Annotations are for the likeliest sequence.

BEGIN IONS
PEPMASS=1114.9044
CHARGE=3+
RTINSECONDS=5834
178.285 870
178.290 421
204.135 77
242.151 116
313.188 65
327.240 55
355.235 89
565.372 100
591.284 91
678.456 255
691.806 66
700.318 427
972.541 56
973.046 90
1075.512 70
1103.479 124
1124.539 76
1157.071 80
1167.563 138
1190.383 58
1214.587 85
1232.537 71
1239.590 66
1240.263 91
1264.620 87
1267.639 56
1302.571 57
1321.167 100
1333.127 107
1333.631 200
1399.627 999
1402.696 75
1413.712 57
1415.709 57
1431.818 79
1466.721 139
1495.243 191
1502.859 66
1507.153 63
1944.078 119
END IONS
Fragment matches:
- 591.28: y6
- 1103.48: y10
- 1302.57: y12
- 1399.63: y13
- 700.32: y13^2
- 1333.13: y24^2
- 242.15: b3
- 355.24: b4
- 565.37: b6
- 678.46: b7
- 1431.82: b13
- 1502.86: b14
- 1944.08: b18
- 691.81: y13-17^2
- 327.24: a4
- 1333.63: y24^2 M+1
Interpretation: GIALPILPWWNAVAINDVPAQSDFYSSANGR (probable)
Modified residues: none
Chemical formula: C154H228N40O44
Calculated mass: 3341.6833 Da
Precursor mass error: +2.4 ppm
Matched intensity: 48%
Bond coverage: 10 of 30
Protein match: Uncharacterized chaperone protein YegD (yegD, P36928)
Residues: 277-307
Taxon: Escherichia coli
Measured neutral mass: 3341.691 Da
Order not fixed by the main ion series: G1-A3, P5-I6, P8-V13, I15-V18, A20-Q21, S22-Y25, S26-R31

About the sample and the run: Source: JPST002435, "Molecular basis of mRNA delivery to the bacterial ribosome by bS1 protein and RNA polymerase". Sample from Escherichia coli. Sample details: fraction: peptide SEC fraction 5. enzyme=trypsin. Measured on Orbitrap Fusion Lumos (HCD).